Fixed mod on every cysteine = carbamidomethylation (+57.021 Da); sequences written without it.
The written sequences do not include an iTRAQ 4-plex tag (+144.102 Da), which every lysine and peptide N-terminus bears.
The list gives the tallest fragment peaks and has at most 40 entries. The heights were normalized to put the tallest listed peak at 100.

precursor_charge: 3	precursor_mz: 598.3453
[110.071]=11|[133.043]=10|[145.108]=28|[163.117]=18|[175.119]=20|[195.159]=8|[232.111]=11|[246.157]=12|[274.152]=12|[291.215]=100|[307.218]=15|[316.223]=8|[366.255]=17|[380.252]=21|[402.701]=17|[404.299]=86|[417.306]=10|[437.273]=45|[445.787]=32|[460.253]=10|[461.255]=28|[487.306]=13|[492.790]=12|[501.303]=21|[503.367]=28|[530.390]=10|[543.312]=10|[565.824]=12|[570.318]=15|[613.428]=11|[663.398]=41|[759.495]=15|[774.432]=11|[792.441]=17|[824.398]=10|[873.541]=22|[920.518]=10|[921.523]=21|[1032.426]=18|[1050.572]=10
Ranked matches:
* KLTQNQECVLK (secure)
Chemical formula: C69[13C]9H137N20[15N]3O22S; Calculated monoisotopic mass: 1792.0242 Da; Matched intensity: 63%; Backbone bonds with an ion: 10 of 10; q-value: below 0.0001; Residues whose order the peaks leave open: none
Fragment matches: 291.215 y1 | 404.299 y2 | 437.273 b5^2+ | 663.398 y4 | 503.367 y3 | 145.108 intact tag | 873.541 b5 | 501.303 b6^2+ | 380.252 b4^2+ | 792.441 y5 | 759.495 b4 | 307.218 b3-H2O^2+ | 492.790 b6-NH3^2+ | 565.824 b7^2+ | 613.428 b3-H2O | 774.432 y5-H2O | 133.043 imm C(cam) | 417.306 b1 | 530.390 b2 | 316.223 b3^2+

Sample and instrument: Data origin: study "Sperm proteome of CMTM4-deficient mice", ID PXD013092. Species sampled: Mus musculus. Recorded for this sample: material: sperm; itraq mix: Cmtm4 knockout and wild type. Enzyme used for proteolysis: trypsin. The measurements were made on Q Exactive.